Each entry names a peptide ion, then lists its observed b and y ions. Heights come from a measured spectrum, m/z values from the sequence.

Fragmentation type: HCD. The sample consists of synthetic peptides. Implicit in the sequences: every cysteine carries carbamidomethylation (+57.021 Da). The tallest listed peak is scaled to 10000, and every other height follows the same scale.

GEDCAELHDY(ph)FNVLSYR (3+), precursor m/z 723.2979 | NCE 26
(175.1190) 500 "y1"
(187.0713) 3501 "b2"
(302.0983) 1300 "b3"
(425.2143) 2800 "y3"
(538.2984) 6401 "y4"
(635.7078) 300 "b10^2"
(637.3668) 1500 "y5"
(697.3005) 1500 "y10^2"
(751.4097) 1801 "y6"
(753.8425) 2100 "y11^2"
(766.2634) 1400 "b12^2"
(815.7976) 1000 "b13^2"
(818.3638) 1400 "y12^2"
(853.8823) 4900 "y13^2"
(898.4781) 500 "y7"
(933.8976) 3000 "y14^2"
(991.4111) 10000 "y15^2"
(1270.4082) 400 "b10"

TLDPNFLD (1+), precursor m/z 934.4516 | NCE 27
(330.1660) 1000 "b3"
(394.1973) 600 "y3"
(541.2617) 1200 "b5"
(605.2930) 10000 "y5"
(688.3301) 7202 "b6"
(720.3199) 1899 "y6"
(801.4141) 4299 "b7"

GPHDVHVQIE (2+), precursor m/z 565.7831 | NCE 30
(148.0604) 1000 "y1"
(155.0815) 400 "b2"
(261.1445) 1801 "y2"
(292.1404) 500 "b3"
(322.1510) 800 "b6^2"
(371.6852) 1400 "b7^2"
(389.2031) 500 "y3"
(407.1674) 400 "b4"
(435.7145) 10000 "b8^2"
(488.7460) 1100 "y8^2"
(492.2565) 2600 "b9^2"
(506.2358) 600 "b5"
(625.3304) 300 "y5"
(643.2947) 1500 "b6"
(742.3631) 2200 "b7"
(839.4258) 500 "y7"
(870.4217) 1200 "b8"
(976.4847) 600 "y8"
(983.5057) 100 "b9"

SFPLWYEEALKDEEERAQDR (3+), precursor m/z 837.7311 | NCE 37
(175.1190) 8774 "y1"
(235.1077) 2245 "b2"
(245.1244) 510 "y4^2"
(332.1605) 2041 "b3"
(387.6963) 816 "y6^2"
(452.2176) 408 "y7^2"
(489.2416) 1531 "y4"
(516.7389) 2959 "y8^2"
(574.2523) 510 "y9^2"
(638.2998) 1428 "y10^2"
(645.3427) 612 "y5"
(694.8419) 1632 "y11^2"
(730.3604) 3674 "y12^2"
(774.3853) 1021 "y6"
(794.8817) 3572 "y13^2"
(859.4030) 5410 "y14^2"
(940.9347) 10000 "y15^2"
(1032.4705) 1327 "y8"
(1033.9744) 9082 "y16^2"
(1090.5164) 2959 "y17^2"
(1139.0427) 2551 "y18^2"

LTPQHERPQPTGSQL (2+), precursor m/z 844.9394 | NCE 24
(602.3144) 732 "y6"
(737.8735) 10000 "y13^2"
(779.3920) 975 "b14^2"
(788.3973) 732 "y14^2"
(827.4258) 732 "y8"
(862.4530) 488 "b7"
(983.5269) 488 "y9"
(1087.5643) 488 "b9"
(1112.5695) 488 "y10"
(1249.6284) 488 "y11"
(1474.7397) 244 "y13"

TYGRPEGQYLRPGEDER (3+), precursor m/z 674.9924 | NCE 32
(175.1190) 1700 "y1"
(265.1183) 400 "b2"
(304.1616) 9600 "y2"
(351.6563) 200 "y6^2"
(419.1885) 200 "y3"
(445.2118) 100 "b8^2"
(478.2408) 700 "b4"
(660.3206) 1600 "y11^2"
(661.3360) 1300 "b11^2"
(702.3053) 1200 "y6"
(704.3362) 400 "b6"
(773.3682) 1500 "y13^2"
(802.8944) 400 "b14^2"
(851.4188) 200 "y14^2"
(860.4079) 10000 "b15^2"
(889.4163) 300 "b8"
(924.9292) 500 "b16^2"
(961.4612) 200 "y16^2"
(1052.4796) 200 "b9"